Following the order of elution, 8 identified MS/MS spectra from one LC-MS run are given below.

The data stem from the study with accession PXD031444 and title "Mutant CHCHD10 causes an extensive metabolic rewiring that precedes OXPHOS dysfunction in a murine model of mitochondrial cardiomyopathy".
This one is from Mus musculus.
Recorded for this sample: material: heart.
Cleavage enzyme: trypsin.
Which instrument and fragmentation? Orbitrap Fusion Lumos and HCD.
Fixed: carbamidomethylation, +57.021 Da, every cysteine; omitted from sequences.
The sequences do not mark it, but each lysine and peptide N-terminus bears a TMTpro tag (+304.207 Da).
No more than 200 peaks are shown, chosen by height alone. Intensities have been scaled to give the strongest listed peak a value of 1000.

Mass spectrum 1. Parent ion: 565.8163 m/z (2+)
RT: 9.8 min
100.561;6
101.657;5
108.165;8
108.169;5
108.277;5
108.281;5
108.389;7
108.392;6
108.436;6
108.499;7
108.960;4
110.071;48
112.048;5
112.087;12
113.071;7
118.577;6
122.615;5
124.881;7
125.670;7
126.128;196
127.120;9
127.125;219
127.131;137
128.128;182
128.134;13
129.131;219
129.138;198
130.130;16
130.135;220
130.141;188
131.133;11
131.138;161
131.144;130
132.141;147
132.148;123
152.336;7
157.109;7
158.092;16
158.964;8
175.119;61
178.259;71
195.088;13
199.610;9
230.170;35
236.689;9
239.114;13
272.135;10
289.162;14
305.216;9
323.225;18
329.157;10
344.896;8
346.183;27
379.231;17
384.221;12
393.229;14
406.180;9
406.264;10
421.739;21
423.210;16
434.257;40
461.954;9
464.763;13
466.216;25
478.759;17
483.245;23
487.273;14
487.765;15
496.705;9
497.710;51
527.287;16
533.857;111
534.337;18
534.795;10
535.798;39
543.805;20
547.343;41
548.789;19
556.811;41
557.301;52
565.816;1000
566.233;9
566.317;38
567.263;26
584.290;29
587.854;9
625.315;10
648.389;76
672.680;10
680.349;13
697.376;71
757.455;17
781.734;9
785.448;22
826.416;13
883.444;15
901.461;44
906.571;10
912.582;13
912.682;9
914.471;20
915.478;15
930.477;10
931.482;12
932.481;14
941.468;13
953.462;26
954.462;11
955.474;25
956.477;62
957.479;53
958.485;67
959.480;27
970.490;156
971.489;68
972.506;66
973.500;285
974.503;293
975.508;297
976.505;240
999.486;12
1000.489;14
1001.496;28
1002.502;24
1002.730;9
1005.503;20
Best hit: EITHGNR
Estimated confidence: very strong, 99%
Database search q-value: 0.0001 | Residues the ladder does not order: none
Fragment ions: 110.071 = imm H; 112.087 = imm R-17; 126.128 = reporter ion; 127.120 = reporter ion; 127.125 = reporter ion; 127.131 = reporter ion; 128.128 = reporter ion; 128.134 = reporter ion; 129.131 = reporter ion; 129.138 = reporter ion; 130.130 = reporter ion; 130.135 = reporter ion; 130.141 = reporter ion; 131.133 = reporter ion; 131.138 = reporter ion; 131.144 = reporter ion; 132.141 = reporter ion; 132.148 = reporter ion; 157.109 = y1-18; 158.092 = y1-17; 175.119 = y1; 272.135 = y2-17; 289.162 = y2; 305.216 = tag ion; 329.157 = y3-17; 346.183 = y3; 384.221 = b4-18^2; 393.229 = b4^2; 406.264 = a1; 421.739 = b5^2; 434.257 = b1; 466.216 = y4-17; 478.759 = b6^2; 483.245 = y4; 547.343 = b2; 556.811 = prec-18^2; 557.301 = prec-17^2; 565.816 = prec^2; 566.317 = prec^2 isotope; 584.290 = y5; 648.389 = b3; 680.349 = y6-17; 697.376 = y6; 757.455 = a4; 785.448 = b4

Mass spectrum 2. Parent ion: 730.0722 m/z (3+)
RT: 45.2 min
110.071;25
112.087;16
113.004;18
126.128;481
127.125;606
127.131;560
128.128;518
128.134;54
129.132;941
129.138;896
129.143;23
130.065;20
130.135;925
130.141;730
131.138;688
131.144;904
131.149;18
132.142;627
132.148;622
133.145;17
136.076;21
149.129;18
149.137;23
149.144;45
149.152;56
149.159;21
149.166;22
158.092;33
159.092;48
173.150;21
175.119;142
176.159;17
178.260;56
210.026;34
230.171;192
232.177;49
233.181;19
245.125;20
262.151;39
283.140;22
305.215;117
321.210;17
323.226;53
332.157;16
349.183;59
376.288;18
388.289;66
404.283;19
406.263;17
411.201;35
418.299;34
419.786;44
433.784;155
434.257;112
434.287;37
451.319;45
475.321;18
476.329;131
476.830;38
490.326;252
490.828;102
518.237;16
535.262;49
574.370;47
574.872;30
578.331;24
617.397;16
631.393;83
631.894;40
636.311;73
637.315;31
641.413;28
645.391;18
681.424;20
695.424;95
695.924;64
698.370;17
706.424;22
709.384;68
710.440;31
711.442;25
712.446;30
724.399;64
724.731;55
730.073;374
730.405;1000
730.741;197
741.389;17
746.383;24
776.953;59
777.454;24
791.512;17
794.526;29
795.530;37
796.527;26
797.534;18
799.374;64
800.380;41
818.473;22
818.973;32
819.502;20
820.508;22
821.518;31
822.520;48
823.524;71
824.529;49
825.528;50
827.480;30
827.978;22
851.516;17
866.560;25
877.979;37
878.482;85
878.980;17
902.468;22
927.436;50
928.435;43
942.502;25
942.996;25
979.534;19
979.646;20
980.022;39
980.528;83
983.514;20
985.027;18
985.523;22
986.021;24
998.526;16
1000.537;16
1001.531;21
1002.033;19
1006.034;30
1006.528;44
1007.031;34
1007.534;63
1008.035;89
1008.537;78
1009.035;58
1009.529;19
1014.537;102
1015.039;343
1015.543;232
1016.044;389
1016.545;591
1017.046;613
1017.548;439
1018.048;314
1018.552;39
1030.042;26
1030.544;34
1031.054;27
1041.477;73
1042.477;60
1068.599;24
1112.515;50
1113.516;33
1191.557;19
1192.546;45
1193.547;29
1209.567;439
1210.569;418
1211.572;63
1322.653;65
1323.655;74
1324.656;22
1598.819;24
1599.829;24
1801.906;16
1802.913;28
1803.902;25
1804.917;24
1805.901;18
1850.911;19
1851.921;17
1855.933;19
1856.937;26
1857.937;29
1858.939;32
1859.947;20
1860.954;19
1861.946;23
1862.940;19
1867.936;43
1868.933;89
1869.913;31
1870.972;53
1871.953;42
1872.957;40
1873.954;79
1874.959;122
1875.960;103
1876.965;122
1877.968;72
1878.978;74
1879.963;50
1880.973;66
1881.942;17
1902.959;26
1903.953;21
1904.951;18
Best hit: EKLPANQYTWSSR
Estimated confidence: very strong, 99%
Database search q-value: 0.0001 | Residues the ladder does not order: none
Fragment ions: 112.087 = imm R-17; 126.128 = reporter ion; 127.125 = reporter ion; 127.131 = reporter ion; 128.128 = reporter ion; 128.134 = reporter ion; 129.132 = reporter ion; 129.138 = reporter ion; 129.143 = reporter ion; 130.135 = reporter ion; 130.141 = reporter ion; 131.138 = reporter ion; 131.144 = reporter ion; 131.149 = reporter ion; 132.142 = reporter ion; 132.148 = reporter ion; 133.145 = reporter ion; 136.076 = imm Y; 158.092 = y1-17; 159.092 = imm W; 175.119 = y1; 245.125 = y2-17; 262.151 = y2; 283.140 = internal PAN; 305.215 = tag ion; 332.157 = y3-17; 349.183 = y3; 406.263 = a1; 411.201 = internal PANQ; 433.784 = b2^2; 434.257 = b1; 434.287 = b2^2 isotope; 490.326 = b3^2; 490.828 = b3^2 isotope; 518.237 = y4-17; 535.262 = y4; 574.370 = b5^2; 574.872 = b5^2 isotope; 631.393 = b6^2; 631.894 = b6^2 isotope; 636.311 = y5; 637.315 = y5 isotope; 695.424 = b7^2; 695.924 = b7^2 isotope; 724.399 = prec-17^3; 724.731 = prec-17^3 isotope; 730.073 = prec^3; 776.953 = b8^2; 777.454 = b8^2 isotope; 799.374 = y6; 800.380 = y6 isotope; 818.473 = b9-18^2; 818.973 = b9-18^2 isotope; 827.480 = b9^2; 827.978 = b9^2 isotope; 866.560 = b2; 877.979 = y12^2; 927.436 = y7; 928.435 = y7 isotope; 979.646 = b3; 1041.477 = y8; 1042.477 = y8 isotope; 1112.515 = y9; 1113.516 = y9 isotope; 1191.557 = y10-18; 1192.546 = y10-17; 1193.547 = y10-17 isotope; 1209.567 = y10; 1210.569 = y10 isotope; 1211.572 = y10 2nd isotope; 1322.653 = y11; 1323.655 = y11 isotope; 1324.656 = y11 2nd isotope

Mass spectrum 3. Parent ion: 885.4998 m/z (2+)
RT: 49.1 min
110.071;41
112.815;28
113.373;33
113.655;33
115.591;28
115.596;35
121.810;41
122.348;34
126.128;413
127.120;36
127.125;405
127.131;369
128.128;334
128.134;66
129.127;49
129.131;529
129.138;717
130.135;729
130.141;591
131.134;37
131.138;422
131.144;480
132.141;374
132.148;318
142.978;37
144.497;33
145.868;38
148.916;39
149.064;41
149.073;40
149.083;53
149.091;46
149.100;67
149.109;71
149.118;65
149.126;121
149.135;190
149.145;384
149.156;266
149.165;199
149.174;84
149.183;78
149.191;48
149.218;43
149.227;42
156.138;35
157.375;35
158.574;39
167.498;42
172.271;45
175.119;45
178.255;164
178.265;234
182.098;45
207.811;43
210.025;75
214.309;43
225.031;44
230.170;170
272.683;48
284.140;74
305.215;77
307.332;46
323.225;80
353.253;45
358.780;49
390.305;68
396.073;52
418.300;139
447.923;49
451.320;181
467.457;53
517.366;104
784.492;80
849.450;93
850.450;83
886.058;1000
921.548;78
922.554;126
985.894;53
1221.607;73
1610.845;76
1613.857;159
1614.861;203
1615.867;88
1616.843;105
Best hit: LVCGDHSFVK
Estimated confidence: strong, 90%
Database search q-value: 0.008 | Residues the ladder does not order: C3-D5, S7-V9
Fragment ions: 110.071 = imm H; 126.128 = reporter ion; 127.120 = reporter ion; 127.125 = reporter ion; 127.131 = reporter ion; 128.128 = reporter ion; 128.134 = reporter ion; 129.127 = reporter ion; 129.131 = reporter ion; 129.138 = reporter ion; 130.135 = reporter ion; 130.141 = reporter ion; 131.134 = reporter ion; 131.138 = reporter ion; 131.144 = reporter ion; 132.141 = reporter ion; 132.148 = reporter ion; 305.215 = tag ion; 390.305 = a1; 418.300 = b1; 451.320 = y1; 517.366 = b2; 784.492 = y4; 849.450 = b5; 850.450 = b5 isotope; 921.548 = y5

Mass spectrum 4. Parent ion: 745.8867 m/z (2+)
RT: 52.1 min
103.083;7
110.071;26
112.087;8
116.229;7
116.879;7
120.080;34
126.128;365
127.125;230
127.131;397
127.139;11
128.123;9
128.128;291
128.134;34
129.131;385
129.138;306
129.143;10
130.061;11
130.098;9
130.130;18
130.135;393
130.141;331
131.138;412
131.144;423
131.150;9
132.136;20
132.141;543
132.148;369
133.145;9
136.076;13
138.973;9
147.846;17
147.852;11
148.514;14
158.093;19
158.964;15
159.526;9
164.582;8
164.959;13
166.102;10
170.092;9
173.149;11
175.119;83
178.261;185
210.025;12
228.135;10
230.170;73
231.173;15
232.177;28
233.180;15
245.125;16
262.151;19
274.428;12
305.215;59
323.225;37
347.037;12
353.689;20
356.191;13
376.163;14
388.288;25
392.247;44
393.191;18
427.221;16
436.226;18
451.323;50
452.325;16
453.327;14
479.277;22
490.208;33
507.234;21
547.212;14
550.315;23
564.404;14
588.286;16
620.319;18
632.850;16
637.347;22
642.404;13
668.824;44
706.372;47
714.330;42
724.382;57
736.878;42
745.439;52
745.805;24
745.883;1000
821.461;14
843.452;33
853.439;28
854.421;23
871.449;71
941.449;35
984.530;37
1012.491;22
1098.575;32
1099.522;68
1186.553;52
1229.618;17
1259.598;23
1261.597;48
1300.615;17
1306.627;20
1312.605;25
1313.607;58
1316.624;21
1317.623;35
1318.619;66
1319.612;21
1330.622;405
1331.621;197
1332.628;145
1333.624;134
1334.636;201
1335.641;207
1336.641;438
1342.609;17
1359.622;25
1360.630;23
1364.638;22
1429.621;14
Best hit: SSASSFLNMSR
Estimated confidence: very strong, 99%
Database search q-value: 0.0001 | Residues the ladder does not order: none
Fragment ions: 112.087 = imm R-17; 120.080 = imm F; 126.128 = reporter ion; 127.125 = reporter ion; 127.131 = reporter ion; 127.139 = reporter ion; 128.123 = reporter ion; 128.128 = reporter ion; 128.134 = reporter ion; 129.131 = reporter ion; 129.138 = reporter ion; 129.143 = reporter ion; 130.130 = reporter ion; 130.135 = reporter ion; 130.141 = reporter ion; 131.138 = reporter ion; 131.144 = reporter ion; 131.150 = reporter ion; 132.136 = reporter ion; 132.141 = reporter ion; 132.148 = reporter ion; 133.145 = reporter ion; 158.093 = y1-17; 175.119 = y1; 245.125 = y2-17; 262.151 = y2; 305.215 = tag ion; 376.163 = y3-17; 392.247 = b1; 393.191 = y3; 479.277 = b2; 490.208 = y4-17; 507.234 = y4; 550.315 = b3; 620.319 = y5; 637.347 = b4; 706.372 = b5-18; 724.382 = b5; 736.878 = prec-18^2; 745.883 = prec^2; 843.452 = a6; 853.439 = b6-18; 854.421 = y7; 871.449 = b6; 941.449 = y8; 984.530 = b7; 1012.491 = y9; 1098.575 = b8; 1099.522 = y10; 1229.618 = b9

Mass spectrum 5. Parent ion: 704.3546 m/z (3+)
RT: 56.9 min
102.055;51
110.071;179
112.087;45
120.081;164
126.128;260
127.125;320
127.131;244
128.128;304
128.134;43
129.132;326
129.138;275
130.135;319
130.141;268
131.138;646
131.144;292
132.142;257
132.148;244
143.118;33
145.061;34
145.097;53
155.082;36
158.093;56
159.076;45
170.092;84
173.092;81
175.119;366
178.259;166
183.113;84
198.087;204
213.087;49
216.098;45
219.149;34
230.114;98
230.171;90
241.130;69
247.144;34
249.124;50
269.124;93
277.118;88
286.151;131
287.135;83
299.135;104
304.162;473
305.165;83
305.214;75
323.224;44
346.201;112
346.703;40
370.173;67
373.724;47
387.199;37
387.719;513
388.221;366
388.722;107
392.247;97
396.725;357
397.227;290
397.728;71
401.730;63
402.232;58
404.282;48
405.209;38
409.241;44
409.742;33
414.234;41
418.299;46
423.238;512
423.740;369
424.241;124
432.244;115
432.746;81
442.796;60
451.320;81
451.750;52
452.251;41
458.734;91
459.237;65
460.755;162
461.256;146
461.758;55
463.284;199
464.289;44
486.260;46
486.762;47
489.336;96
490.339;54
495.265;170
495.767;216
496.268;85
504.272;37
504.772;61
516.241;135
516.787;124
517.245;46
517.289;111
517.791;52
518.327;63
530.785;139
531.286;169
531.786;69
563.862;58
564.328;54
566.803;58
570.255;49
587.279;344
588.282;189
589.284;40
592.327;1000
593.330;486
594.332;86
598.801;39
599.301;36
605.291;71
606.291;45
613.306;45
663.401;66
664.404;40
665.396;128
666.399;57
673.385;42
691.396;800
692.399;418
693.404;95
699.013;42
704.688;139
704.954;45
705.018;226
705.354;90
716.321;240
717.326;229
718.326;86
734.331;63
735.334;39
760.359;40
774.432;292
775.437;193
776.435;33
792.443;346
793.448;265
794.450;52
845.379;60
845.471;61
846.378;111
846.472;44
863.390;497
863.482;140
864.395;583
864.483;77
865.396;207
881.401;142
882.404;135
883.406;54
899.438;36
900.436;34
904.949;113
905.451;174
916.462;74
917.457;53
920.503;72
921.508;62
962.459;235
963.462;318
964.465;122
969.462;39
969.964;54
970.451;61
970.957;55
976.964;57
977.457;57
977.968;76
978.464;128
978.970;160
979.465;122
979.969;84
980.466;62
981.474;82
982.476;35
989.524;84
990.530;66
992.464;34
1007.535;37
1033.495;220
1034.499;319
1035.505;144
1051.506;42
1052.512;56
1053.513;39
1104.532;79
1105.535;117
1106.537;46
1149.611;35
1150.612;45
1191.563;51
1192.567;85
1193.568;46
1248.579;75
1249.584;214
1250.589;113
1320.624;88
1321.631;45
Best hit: VNFHMFDVGGQRDER
Estimated confidence: strong, 90%
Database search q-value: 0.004 | Residues the ladder does not order: M5-F6, V8-D13
Fragment ions: 102.055 = imm E; 110.071 = imm H; 112.087 = imm R-17; 120.081 = imm F; 126.128 = reporter ion; 127.125 = reporter ion; 127.131 = reporter ion; 128.128 = reporter ion; 128.134 = reporter ion; 129.132 = reporter ion; 129.138 = reporter ion; 130.135 = reporter ion; 130.141 = reporter ion; 131.138 = reporter ion; 131.144 = reporter ion; 132.142 = reporter ion; 132.148 = reporter ion; 158.093 = y1-17; 175.119 = y1; 286.151 = y2-18; 287.135 = y2-17; 304.162 = y2; 305.165 = y2 isotope; 305.214 = tag ion; 401.730 = b4^2; 402.232 = b4^2 isotope; 404.282 = b1; 458.734 = y8^2; 459.237 = y8^2 isotope; 516.241 = y9^2; 518.327 = b2; 665.396 = b3; 666.399 = b3 isotope; 845.379 = y14-18^2; 899.438 = y8-17; 900.436 = y8-17 isotope; 916.462 = y8; 917.457 = y8 isotope

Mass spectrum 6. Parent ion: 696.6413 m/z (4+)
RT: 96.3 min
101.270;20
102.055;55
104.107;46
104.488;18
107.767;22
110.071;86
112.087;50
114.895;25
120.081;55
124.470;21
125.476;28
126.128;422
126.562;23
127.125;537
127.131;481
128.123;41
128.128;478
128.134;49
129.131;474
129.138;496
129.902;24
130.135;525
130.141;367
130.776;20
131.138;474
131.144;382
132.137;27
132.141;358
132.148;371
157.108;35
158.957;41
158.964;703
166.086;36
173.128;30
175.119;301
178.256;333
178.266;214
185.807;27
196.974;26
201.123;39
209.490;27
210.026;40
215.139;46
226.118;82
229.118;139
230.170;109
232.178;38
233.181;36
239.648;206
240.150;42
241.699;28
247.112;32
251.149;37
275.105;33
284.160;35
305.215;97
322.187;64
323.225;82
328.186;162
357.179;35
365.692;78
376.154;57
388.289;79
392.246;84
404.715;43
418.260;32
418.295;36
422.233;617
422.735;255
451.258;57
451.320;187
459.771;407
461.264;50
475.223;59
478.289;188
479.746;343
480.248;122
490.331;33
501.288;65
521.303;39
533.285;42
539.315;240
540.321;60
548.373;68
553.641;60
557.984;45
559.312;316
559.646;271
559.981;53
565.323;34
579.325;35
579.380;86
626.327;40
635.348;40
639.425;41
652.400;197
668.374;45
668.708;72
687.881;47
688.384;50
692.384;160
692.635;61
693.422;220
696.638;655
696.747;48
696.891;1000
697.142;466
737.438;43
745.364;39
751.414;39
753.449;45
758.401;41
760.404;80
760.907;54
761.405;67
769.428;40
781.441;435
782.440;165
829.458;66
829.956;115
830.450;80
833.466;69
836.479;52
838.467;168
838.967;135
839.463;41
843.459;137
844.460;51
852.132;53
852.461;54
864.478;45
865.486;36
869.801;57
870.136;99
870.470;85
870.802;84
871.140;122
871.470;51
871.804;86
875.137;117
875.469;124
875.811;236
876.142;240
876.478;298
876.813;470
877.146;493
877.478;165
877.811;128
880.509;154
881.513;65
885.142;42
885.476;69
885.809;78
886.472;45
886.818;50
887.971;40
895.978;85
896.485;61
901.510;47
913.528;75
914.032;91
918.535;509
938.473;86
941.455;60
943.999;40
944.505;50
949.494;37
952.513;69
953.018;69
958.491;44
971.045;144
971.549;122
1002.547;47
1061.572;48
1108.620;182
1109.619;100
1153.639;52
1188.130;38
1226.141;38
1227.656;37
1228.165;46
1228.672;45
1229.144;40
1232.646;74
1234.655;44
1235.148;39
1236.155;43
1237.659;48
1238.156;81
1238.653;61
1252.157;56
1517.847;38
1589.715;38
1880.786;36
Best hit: SFLEVLDGKIDDLHDFRR
Estimated confidence: very strong, 99%
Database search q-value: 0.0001 | Residues the ladder does not order: G8-D11, H14-D15, F16-R17
Fragment ions: 102.055 = imm E; 110.071 = imm H; 112.087 = imm R-17; 120.081 = imm F; 126.128 = reporter ion; 127.125 = reporter ion; 127.131 = reporter ion; 128.123 = reporter ion; 128.128 = reporter ion; 128.134 = reporter ion; 129.131 = reporter ion; 129.138 = reporter ion; 130.135 = reporter ion; 130.141 = reporter ion; 131.138 = reporter ion; 131.144 = reporter ion; 132.137 = reporter ion; 132.141 = reporter ion; 132.148 = reporter ion; 157.108 = y1-18; 175.119 = y1; 201.123 = internal EV-28; 229.118 = internal EV; 239.648 = y3^2; 240.150 = y3^2 isotope; 251.149 = internal LH; 305.215 = tag ion; 328.186 = internal VLD; 357.179 = y5-17^2; 365.692 = y5^2; 392.246 = b1; 422.233 = y6^2; 422.735 = y6^2 isotope; 461.264 = y3-17; 478.289 = y3; 479.746 = y7^2; 480.248 = y7^2 isotope; 490.331 = internal GK; 521.303 = b2-18; 539.315 = b2; 540.321 = b2 isotope; 559.312 = y11^3; 559.646 = y11^3 isotope; 559.981 = y11^3 2nd isotope; 635.348 = y13^3; 652.400 = b3; 668.374 = y14^3; 668.708 = y14^3 isotope; 692.384 = prec-17^4; 692.635 = prec-17^4 isotope; 696.638 = prec^4; 696.891 = prec^4 isotope; 697.142 = prec^4 2nd isotope; 753.449 = a4; 769.428 = b15^3; 781.441 = b4; 782.440 = b4 isotope; 829.458 = y11-18^2; 829.956 = y11-17^2; 838.467 = y11^2; 838.967 = y11^2 isotope; 839.463 = y11^2 2nd isotope; 843.459 = y6; 844.460 = y6 isotope; 880.509 = b5; 881.513 = b5 isotope; 895.978 = y12^2; 896.485 = y12^2 isotope; 913.528 = b11^2; 914.032 = b11^2 isotope; 941.455 = y7-17; 943.999 = y13-17^2; 944.505 = y13-17^2 isotope; 952.513 = y13^2; 953.018 = y13^2 isotope; 958.491 = y7; 971.045 = b12^2; 971.549 = b12^2 isotope; 1108.620 = b7; 1109.619 = b7 isotope; 1153.639 = b15^2; 1188.130 = y17-17^2

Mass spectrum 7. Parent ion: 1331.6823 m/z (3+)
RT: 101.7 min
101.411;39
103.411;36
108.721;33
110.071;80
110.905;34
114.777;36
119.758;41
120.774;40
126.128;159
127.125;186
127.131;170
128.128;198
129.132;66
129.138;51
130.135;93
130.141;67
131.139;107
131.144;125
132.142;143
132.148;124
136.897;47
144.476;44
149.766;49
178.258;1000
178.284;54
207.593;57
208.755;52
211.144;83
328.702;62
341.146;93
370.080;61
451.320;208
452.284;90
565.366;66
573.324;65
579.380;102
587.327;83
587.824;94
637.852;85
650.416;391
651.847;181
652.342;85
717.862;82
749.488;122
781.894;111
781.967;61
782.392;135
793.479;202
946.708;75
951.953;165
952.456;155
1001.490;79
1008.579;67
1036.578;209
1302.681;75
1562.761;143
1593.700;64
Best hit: FILDGWHEMEPENPLFQPSPSM(+15.99)NNLVAQK
Estimated confidence: strong, 90%
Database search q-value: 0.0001 | Residues the ladder does not order: L3-D4, G5-W6, M9-E10, P11-N13, P14-L25
Fragment ions: 110.071 = imm H; 126.128 = reporter ion; 127.125 = reporter ion; 127.131 = reporter ion; 128.128 = reporter ion; 129.132 = reporter ion; 129.138 = reporter ion; 130.135 = reporter ion; 130.141 = reporter ion; 131.139 = reporter ion; 131.144 = reporter ion; 132.142 = reporter ion; 132.148 = reporter ion; 211.144 = internal PL; 341.146 = internal PEN; 451.320 = y1; 452.284 = b1; 565.366 = b2; 579.380 = y2; 587.327 = b7^2; 587.824 = b7^2 isotope; 650.416 = y3; 651.847 = b8^2; 749.488 = y4; 781.894 = b10^2; 782.392 = b10^2 isotope; 793.479 = b4; 951.953 = b13^2; 952.456 = b13^2 isotope; 1008.579 = a6; 1036.578 = b6; 1302.681 = b8; 1562.761 = b10

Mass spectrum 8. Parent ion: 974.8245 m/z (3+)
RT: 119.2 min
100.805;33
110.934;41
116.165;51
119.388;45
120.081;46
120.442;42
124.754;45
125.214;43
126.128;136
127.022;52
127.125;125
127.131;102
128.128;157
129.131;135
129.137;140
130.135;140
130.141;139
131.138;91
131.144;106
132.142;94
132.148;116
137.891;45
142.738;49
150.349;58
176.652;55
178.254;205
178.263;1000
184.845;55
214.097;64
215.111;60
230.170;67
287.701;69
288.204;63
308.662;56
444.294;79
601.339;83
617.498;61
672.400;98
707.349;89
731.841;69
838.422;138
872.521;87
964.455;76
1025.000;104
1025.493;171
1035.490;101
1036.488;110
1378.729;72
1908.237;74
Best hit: EEGSEQAPVM(+15.99)SEDELVSIIDGVLR
Estimated confidence: strong, 90%
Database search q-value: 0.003 | Residues the ladder does not order: E1-S4, E5-Q6, P8-V16, S17-I18, I19-D20, G21-R24
Fragment ions: 126.128 = reporter ion; 127.125 = reporter ion; 127.131 = reporter ion; 128.128 = reporter ion; 129.131 = reporter ion; 129.137 = reporter ion; 130.135 = reporter ion; 130.141 = reporter ion; 131.138 = reporter ion; 131.144 = reporter ion; 132.142 = reporter ion; 132.148 = reporter ion; 444.294 = y4; 672.400 = y6; 707.349 = b4; 872.521 = y8; 964.455 = b6; 1035.490 = b7; 1036.488 = b7 isotope